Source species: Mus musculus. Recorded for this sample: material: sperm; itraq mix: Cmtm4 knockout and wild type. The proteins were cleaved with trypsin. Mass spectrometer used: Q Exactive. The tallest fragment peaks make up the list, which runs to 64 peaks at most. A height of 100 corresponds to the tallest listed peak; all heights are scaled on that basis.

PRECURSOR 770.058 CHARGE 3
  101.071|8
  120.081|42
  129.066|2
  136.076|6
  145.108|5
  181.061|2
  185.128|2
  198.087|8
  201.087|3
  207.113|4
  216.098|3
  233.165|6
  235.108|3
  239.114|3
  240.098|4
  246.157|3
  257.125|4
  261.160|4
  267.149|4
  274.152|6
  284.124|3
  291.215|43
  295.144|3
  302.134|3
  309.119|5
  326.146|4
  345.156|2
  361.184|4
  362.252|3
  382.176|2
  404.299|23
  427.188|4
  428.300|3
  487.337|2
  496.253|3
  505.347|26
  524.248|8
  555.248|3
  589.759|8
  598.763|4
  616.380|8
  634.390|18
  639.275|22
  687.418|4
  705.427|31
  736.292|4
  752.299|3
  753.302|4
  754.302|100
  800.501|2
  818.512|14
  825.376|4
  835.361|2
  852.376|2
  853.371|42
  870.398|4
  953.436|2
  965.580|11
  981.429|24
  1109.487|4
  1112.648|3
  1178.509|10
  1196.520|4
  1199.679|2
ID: [iTRAQ4plex]-ESYDDVQQSFFLAETLK[iTRAQ4plex]
Confidence in the match: 99%
Modified residues: an iTRAQ 4-plex tag on the N-terminus and an iTRAQ 4-plex tag on K17
Chemical formula: C99[13C]6H158N22[15N]2O34
Share of listed intensity explained: 90%
Bonds covered: 16 of 16
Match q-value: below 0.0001
Peak assignments: Imm-Q 101.071 | Imm-F 120.081 | Imm-Y 136.076 | whole tag 145.108 | int. LA 185.128 | int. QS-H2O 198.087 | int. AE 201.087 | int. SF-CO 207.113 | int. QS 216.098 | int. FL-CO 233.165 | int. SF 235.108 | a1 246.157 | int. QQ 257.125 | int. FL 261.160 | int. FF-CO 267.149 | b1 274.152 | int. AET-H2O 284.124 | y1 291.215 | int. FF 295.144 | int. AET 302.134 | b2 361.184 | int. SFF 382.176 | y2 404.299 | y3-H2O 487.337 | a3 496.253 | y3 505.347 | b3 524.248 | y4-H2O 616.380 | y4 634.390 | b4 639.275 | y5-H2O 687.418 | y5 705.427 | b5-H2O 736.292 | b5 754.302 | y6-H2O 800.501 | y6 818.512 | a6 825.376 | b6-H2O 835.361 | b6 853.371 | a7 953.436 | y7 965.580 | b7 981.429 | b8 1109.487 | y8 1112.648 | b9-H2O 1178.509 | b9 1196.520 | y9 1199.679